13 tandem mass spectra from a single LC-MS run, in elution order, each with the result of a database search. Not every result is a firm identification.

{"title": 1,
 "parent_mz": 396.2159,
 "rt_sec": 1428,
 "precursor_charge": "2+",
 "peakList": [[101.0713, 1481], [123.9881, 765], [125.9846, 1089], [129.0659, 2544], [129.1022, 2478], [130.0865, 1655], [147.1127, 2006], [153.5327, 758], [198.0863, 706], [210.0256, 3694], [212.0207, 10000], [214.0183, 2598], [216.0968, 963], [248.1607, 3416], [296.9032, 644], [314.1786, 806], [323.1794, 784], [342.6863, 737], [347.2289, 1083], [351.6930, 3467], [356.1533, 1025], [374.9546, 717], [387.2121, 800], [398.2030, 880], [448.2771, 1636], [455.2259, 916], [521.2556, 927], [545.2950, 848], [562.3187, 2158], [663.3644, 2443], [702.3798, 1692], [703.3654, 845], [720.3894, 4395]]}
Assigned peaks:
101.0713 → a2
129.0659 → b2
129.1022 → y1-H2O
130.0865 → y1-NH3
147.1127 → y1
198.0863 → internal TN-H2O
216.0968 → internal TN
248.1607 → y2
323.1794 → y6-H2O 2+
347.2289 → y3
351.6930 → y7-H2O 2+
387.2121 → p-H2O 2+
448.2771 → y4
545.2950 → y5-NH3
562.3187 → y5
663.3644 → y6
702.3798 → y7-H2O
703.3654 → y7-NH3
720.3894 → y7
Call: AGTNTVTK (99%)
Chemical formula: C32H58N10O13
Precursor error: -1.6 ppm
Share of listed intensity explained: 58%
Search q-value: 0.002

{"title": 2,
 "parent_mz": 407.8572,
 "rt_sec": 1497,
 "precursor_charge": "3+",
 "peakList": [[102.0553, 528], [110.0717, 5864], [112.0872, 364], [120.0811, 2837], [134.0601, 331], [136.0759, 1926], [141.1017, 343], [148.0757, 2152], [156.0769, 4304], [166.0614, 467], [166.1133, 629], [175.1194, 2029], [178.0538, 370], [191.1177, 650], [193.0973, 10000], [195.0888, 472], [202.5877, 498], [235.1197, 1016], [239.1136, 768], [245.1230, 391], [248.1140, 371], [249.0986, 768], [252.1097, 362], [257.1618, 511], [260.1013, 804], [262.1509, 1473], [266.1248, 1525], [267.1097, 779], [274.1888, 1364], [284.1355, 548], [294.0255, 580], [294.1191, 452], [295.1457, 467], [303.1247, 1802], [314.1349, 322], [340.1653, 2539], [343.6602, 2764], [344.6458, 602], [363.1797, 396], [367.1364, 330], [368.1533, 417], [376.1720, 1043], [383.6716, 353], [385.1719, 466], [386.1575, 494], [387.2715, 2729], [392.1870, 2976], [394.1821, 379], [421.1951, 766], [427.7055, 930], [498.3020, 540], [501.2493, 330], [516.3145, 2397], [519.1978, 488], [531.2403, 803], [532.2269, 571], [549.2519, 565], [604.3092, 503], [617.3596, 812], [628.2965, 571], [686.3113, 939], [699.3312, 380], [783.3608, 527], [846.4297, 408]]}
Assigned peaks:
102.0553 → E immonium
110.0717 → H immonium
112.0872 → R-NH3 immonium
134.0601 → b2 2+
175.1194 → y1
202.5877 → b3 2+
239.1136 → a2
245.1230 → y2-NH3
249.0986 → b2-H2O
260.1013 → b4 2+
262.1509 → y2
267.1097 → b2
376.1720 → a3
386.1575 → b3-H2O
519.1978 → b4
604.3092 → y5
Call: HEHDVNIDSR (70%); anything else (30%)
Looks chimeric with: THHNDTELVR [z=3] - y2 274.1888, y3 387.2715, y4 516.3145, y5 617.3596, y7 846.4297

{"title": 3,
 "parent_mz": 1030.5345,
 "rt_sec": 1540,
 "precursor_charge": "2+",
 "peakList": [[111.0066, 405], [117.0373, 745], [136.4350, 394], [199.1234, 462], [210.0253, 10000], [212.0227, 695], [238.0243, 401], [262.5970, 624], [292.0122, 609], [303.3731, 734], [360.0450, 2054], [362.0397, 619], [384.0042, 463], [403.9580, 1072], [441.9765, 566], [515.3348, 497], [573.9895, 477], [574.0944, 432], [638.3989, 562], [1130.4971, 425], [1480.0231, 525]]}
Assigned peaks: none made
Call: unassigned

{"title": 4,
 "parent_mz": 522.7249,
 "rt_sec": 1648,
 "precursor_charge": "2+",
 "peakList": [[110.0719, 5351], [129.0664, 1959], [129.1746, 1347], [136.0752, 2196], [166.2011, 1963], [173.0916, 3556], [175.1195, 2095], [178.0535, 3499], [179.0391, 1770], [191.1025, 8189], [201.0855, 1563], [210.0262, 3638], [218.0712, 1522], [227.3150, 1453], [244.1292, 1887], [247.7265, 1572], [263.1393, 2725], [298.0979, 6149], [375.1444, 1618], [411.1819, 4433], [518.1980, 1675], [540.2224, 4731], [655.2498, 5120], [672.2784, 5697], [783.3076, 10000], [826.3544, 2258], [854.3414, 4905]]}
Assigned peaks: none made
Call: no peptide assigned

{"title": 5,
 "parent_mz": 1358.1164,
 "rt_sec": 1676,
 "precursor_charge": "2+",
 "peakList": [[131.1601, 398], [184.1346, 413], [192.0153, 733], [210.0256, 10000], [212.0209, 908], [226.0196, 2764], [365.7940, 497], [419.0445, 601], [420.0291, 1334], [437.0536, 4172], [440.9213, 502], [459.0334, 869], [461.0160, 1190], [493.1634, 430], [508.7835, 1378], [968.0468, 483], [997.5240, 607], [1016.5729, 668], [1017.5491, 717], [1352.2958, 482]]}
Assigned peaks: none made
Call: none found

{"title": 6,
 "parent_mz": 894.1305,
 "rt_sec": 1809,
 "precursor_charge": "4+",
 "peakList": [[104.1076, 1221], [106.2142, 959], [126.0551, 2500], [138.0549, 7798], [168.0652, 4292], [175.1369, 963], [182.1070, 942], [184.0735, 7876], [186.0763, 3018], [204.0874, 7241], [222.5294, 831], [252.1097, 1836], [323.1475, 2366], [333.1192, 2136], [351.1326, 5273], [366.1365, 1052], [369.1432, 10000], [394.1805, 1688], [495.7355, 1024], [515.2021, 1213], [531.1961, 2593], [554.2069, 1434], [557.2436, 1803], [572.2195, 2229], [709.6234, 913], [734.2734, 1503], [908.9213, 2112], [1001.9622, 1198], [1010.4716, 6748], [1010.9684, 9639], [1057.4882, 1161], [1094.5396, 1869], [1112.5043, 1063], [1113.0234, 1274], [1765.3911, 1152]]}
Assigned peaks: none made
Call: no reliable match

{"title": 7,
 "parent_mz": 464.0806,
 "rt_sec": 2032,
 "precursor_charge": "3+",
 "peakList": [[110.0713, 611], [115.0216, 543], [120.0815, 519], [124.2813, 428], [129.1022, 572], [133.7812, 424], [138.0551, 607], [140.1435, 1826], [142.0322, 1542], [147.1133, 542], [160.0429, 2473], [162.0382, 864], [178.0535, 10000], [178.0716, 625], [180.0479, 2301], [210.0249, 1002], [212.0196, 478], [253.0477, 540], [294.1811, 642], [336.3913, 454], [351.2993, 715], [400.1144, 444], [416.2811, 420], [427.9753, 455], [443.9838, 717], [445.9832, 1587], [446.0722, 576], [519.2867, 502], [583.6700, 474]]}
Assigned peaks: none made
Call: unidentified

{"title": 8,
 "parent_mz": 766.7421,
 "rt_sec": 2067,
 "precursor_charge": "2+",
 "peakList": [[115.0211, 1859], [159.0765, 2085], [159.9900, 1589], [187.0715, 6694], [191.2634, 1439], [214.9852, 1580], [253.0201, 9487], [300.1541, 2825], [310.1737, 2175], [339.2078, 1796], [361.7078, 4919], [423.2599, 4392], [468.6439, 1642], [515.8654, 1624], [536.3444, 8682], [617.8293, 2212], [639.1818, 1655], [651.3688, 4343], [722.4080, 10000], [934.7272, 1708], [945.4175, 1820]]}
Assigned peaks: none made
Call: unknown

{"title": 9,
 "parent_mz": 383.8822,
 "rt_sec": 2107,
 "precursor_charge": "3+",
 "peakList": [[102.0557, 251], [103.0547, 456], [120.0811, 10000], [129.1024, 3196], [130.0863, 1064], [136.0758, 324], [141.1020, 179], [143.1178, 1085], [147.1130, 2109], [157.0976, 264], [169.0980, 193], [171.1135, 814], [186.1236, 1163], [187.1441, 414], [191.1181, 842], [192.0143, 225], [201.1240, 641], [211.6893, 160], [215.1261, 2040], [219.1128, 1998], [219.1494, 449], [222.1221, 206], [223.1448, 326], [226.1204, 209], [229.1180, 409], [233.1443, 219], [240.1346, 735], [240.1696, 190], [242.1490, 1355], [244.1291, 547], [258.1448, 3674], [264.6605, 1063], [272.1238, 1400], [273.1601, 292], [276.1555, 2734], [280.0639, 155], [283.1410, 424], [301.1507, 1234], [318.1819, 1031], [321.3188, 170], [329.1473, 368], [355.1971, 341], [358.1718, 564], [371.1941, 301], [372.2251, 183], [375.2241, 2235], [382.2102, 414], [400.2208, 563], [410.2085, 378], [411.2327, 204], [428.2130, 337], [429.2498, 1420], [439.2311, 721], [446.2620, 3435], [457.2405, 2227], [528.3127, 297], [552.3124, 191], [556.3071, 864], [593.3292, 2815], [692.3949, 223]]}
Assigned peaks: none made
Call: unidentified

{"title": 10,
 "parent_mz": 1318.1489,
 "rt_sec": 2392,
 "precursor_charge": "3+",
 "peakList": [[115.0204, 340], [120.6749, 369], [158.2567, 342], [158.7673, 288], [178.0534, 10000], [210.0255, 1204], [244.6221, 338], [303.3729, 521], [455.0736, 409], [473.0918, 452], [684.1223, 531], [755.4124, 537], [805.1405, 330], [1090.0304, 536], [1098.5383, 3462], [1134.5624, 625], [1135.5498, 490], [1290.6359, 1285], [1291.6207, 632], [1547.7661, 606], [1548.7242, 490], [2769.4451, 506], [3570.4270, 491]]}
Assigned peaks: none made
Call: not identified

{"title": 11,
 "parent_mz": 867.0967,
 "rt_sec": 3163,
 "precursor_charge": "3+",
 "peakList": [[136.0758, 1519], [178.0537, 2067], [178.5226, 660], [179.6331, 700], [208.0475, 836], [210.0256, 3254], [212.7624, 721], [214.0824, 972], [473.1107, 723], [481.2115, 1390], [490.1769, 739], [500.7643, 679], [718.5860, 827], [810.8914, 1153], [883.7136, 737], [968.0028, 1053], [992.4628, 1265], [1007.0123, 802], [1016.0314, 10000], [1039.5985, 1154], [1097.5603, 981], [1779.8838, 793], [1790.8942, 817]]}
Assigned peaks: none made
Call: no confident match

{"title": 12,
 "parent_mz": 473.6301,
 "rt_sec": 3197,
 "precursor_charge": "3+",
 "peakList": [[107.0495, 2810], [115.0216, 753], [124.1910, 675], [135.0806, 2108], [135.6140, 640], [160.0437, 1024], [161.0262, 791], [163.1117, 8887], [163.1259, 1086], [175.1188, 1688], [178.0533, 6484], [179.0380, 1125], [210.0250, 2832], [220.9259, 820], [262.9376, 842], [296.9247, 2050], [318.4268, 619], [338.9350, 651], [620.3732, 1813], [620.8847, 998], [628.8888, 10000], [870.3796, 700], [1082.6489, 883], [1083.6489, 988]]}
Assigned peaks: none made
Call: not identified

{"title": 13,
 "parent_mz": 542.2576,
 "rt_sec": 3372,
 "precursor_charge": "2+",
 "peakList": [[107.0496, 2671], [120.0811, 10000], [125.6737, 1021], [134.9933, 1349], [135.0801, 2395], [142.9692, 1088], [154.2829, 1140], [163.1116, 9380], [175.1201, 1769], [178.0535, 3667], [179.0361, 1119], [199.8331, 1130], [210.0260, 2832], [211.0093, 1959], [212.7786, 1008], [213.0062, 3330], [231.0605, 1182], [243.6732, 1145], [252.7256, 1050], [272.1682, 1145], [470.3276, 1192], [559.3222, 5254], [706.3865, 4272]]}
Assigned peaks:
120.0811 → F immonium
175.1201 → y1
231.0605 → b2
559.3222 → y5
706.3865 → y6
Call: DDFFADVVR (85%); anything else (15%)
Chemical formula: C49H70N12O16
Precursor error: -2.4 ppm
Share of listed intensity explained: 37%
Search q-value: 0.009

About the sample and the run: enzyme=trypsin. The spectra come from Q Exactive, and fragmentation was by HCD.